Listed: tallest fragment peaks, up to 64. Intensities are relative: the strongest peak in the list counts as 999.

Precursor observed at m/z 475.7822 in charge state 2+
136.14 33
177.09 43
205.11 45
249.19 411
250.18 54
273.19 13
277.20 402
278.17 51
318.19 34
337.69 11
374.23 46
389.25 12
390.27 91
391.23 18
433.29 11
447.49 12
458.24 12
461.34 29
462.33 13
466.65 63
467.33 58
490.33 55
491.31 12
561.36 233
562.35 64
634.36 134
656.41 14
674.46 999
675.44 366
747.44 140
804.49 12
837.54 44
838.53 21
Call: LYIATIEK (prob. 99%)
PTMs: none; Precursor mass error: +1.5 ppm; Explained intensity: 69%; Measured neutral mass: 949.550 Da
Peak labels: y6 (674.46); a2 (249.19); b2 (277.20); y5 (561.36); b3 (390.27); b5 (562.35); y4 (490.33); y7 (837.54); Y immonium (136.14); b4 (461.34); y7 13C (838.53); b3 13C (391.23); y6-H2O (656.41); b4 13C (462.33); b7 (804.49); y4 13C (491.31); y3 (389.25)

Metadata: Experimental condition: run type: standard; material: synthetic tryptic peptide pool. MS instrument: Orbitrap Fusion ETD | fragmentation: CID. Low-resolution MS/MS; allow 0.5 m/z on fragment masses. Source: synthetic peptides.